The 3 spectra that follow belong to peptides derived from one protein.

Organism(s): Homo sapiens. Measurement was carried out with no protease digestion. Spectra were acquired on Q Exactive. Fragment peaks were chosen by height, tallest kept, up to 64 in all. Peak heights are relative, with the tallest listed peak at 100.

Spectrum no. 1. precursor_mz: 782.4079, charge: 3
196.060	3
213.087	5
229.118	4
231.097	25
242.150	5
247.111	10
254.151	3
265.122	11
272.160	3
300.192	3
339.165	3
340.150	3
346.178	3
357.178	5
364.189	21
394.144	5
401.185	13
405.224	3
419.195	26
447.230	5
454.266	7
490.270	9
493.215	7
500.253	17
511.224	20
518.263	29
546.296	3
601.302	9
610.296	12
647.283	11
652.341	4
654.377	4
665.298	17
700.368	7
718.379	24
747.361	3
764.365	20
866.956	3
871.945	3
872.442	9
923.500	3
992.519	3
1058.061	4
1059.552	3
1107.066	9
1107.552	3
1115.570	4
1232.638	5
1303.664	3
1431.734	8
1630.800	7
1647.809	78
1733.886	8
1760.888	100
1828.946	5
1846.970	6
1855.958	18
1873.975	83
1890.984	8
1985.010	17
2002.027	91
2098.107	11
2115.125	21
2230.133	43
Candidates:
#1 GPIHKNQKDDVAQTDLLQIDP [0.99]
Peak annotations:
- y2-H2O+, 213.087
- internal DL, 229.118
- y2+, 231.097
- internal LQ, 242.150
- internal QID, 357.178
- b4+, 405.224
- b12++, 652.341
- b16-H2O++, 871.945
- b16-NH3++, 872.442
- b18-H2O++, 992.519
- b19++, 1058.061
- b20-NH3++, 1107.066
- b20++, 1115.570
- b11+, 1232.638
- b12+, 1303.664
- b13+, 1431.734
- b15+, 1647.809
- b16+, 1760.888
- b17-H2O+, 1855.958
- b17+, 1873.975
- b18-NH3+, 1985.010
- b18+, 2002.027
- b19-NH3+, 2098.107
- b19+, 2115.125
- b20+, 2230.133

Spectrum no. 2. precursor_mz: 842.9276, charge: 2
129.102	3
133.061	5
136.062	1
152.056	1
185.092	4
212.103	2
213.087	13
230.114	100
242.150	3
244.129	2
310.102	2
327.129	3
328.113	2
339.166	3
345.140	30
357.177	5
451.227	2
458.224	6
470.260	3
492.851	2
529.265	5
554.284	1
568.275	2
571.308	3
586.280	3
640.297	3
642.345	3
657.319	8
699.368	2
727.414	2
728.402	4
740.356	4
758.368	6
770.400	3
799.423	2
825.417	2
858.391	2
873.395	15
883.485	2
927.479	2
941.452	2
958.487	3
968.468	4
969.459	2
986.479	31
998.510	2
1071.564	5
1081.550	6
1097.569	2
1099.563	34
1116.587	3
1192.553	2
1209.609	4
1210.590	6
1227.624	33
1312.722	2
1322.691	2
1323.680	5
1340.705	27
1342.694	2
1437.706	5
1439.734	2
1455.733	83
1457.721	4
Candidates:
#1 KDDVAQTDLLQIDPN [0.99]
Peak annotations:
- y1+, 133.061
- y2-H2O+, 212.103
- y2-NH3+, 213.087
- y2+, 230.114
- internal LQ, 242.150
- b2+, 244.129
- y3-H2O+, 327.129
- y3-NH3+, 328.113
- y3+, 345.140
- internal QID, 357.177
- b4+, 458.224
- internal DLLQ, 470.260
- b5+, 529.265
- y5-H2O+, 568.275
- y5+, 586.280
- b6-NH3+, 640.297
- b6+, 657.319
- y6+, 699.368
- b7-H2O+, 740.356
- b7+, 758.368
- b8+, 873.395
- y8+, 927.479
- a9+, 958.487
- b9-H2O+, 968.468
- b9-NH3+, 969.459
- b9+, 986.479
- a10+, 1071.564
- b10-H2O+, 1081.550
- b10+, 1099.563
- b11-H2O+, 1209.609
- b11-NH3+, 1210.590
- b11+, 1227.624
- b12-H2O+, 1322.691
- b12-NH3+, 1323.680
- b12+, 1340.705
- b13+, 1455.733

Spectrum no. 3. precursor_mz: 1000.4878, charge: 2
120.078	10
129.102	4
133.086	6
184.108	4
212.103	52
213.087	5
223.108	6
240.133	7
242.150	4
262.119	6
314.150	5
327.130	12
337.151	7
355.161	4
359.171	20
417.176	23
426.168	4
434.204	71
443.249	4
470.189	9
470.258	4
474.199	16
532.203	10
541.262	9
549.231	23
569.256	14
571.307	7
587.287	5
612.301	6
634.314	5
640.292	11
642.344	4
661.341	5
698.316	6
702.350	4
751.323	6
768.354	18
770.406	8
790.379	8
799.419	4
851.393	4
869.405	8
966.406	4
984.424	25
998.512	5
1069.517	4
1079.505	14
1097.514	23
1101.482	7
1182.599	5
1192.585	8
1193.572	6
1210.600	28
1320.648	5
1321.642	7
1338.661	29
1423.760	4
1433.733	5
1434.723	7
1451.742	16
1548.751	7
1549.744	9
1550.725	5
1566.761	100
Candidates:
#1 (-17.03)-QKDDVAQTDLLQIDPNFG [0.99]
Peak annotations:
- F immonium, 120.078
- internal PN-CO, 184.108
- internal PN, 212.103
- internal DP, 213.087
- y2+, 223.108
- b2+, 240.133
- internal LQ, 242.150
- internal NF, 262.119
- internal DPN, 327.130
- y3+, 337.151
- b3+, 355.161
- internal PNF, 359.171
- y4-NH3+, 417.176
- y4+, 434.204
- internal TDLL, 443.249
- b4+, 470.189
- internal DLLQ, 470.258
- internal DPNF, 474.199
- y5-NH3+, 532.203
- a5+, 541.262
- y5+, 549.231
- b5+, 569.256
- a6+, 612.301
- b6+, 640.292
- b7-NH3+, 751.323
- b7+, 768.354
- y7+, 790.379
- b8-H2O+, 851.393
- b8+, 869.405
- b9-H2O+, 966.406
- b9+, 984.424
- a10+, 1069.517
- b10-H2O+, 1079.505
- b10+, 1097.514
- a11+, 1182.599
- b11-H2O+, 1192.585
- b11-NH3+, 1193.572
- b11+, 1210.600
- b12-H2O+, 1320.648
- b12-NH3+, 1321.642
- b12+, 1338.661
- b13-H2O+, 1433.733
- b13-NH3+, 1434.723
- b13+, 1451.742
- b14-H2O+, 1548.751
- b14-NH3+, 1549.744
- b14+, 1566.761

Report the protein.
Amino acid transporter heavy chain SLC3A2 (SLC3A2, P08195).

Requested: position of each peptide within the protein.
GPIHKNQKDDVAQTDLLQIDP (262-282), QKDDVAQTDLLQIDPNFG (268-285), KDDVAQTDLLQIDPN (269-283).

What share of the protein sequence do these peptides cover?
Covered: 24 of 630 residues = 4%.